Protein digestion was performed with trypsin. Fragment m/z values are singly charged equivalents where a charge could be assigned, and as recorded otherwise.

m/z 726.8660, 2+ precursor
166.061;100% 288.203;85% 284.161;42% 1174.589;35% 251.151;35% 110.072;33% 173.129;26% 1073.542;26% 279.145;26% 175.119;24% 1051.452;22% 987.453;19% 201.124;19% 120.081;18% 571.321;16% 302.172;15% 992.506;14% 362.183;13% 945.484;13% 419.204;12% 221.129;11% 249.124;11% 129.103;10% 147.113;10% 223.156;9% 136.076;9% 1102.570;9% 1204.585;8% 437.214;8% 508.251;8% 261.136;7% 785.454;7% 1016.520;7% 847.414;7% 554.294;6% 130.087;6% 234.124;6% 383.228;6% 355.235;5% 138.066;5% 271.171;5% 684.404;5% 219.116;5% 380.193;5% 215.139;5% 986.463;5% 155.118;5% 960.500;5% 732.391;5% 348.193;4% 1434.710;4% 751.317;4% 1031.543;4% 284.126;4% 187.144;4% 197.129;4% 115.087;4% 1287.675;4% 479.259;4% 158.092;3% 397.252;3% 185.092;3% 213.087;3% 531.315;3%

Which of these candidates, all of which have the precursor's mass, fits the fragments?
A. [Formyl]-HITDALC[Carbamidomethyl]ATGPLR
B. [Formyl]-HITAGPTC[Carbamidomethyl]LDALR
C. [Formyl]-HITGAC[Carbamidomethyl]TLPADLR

C, which is [Formyl]-HITGAC[Carbamidomethyl]TLPADLR. Matches (b and y ions) = 8 for A, 10 for B and 15 for C.

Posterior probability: 90%
Matched peaks:
175.119 → y1 +R
288.203 → y2 +L
571.321 → y5 +PAD
684.404 → y6 +L
785.454 → y7 +T
945.484 → y8 +C[Carbamidomethyl]
1016.520 → y9 +A
1073.542 → y10 +G
1174.589 → y11 +T
1287.675 → y12 +I
166.061 → b1 +[Formyl]-H
279.145 → b2 +I
380.193 → b3 +T
437.214 → b4 +G
508.251 → b5 +A
158.092 → y1-NH3
554.294 → y5-NH3
261.136 → b2-H2O
362.183 → b3-H2O
419.204 → b4-H2O
751.317 → b7-H2O
138.066 → a1
251.151 → a2
187.144 → int IT-CO
197.129 → int IT-H2O
215.139 → int IT
284.126 → int PAD
383.228 → int TLPA
110.072 → immonium H